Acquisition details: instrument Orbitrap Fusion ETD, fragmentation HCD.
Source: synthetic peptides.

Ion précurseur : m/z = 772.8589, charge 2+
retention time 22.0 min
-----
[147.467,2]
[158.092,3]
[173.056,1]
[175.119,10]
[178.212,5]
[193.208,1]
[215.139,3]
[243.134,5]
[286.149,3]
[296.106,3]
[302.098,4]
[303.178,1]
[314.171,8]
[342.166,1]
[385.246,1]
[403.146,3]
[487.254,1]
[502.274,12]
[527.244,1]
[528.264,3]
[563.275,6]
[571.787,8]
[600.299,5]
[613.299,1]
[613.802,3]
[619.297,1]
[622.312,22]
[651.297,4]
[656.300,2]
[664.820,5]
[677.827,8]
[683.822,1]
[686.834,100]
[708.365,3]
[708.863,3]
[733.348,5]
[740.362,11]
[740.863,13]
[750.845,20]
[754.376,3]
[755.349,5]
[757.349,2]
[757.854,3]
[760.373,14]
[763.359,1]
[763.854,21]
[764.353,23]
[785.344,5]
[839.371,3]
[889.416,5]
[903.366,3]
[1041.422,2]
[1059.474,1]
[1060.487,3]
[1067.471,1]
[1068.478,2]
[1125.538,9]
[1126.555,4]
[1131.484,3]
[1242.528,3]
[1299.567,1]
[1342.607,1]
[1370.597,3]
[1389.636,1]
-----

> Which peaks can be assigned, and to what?
y1-NH3	158.092
b2	173.056
y1	175.119
y3-NH3	286.149
b3	302.098
y3	303.178
b4	403.146
y10-NH3(2+)	563.275
y10(2+)	571.787
y11-NH3(2+)	613.802
y11(2+)	622.312
b6	656.300
y12-H2O(2+)	677.827
y12(2+)	686.834
a7	757.349
y7	760.373
precursor-H2O(2+)	763.854
precursor-H2O(2+) iso1	764.353
b7	785.344
y8	889.416
y10-NH3	1125.538
y10-NH3 iso1	1126.555
b11	1242.528
b12	1299.567
a13	1342.607
b13	1370.597

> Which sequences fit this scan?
{"GDETPREPSSWGAR": "confident"}

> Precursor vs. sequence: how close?
theoretical_mz=772.8580; error=+1.1 ppm.

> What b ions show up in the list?
b2, b3, b4, b6, b7, b11, b12 and b13.

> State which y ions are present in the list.
y1, y3, y7, y8, y10, y11 and y12.

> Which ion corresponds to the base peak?
At m/z 686.834: y12(2+), corresponding to the last 12 residues (ETPREPSSWGAR), charge 2+.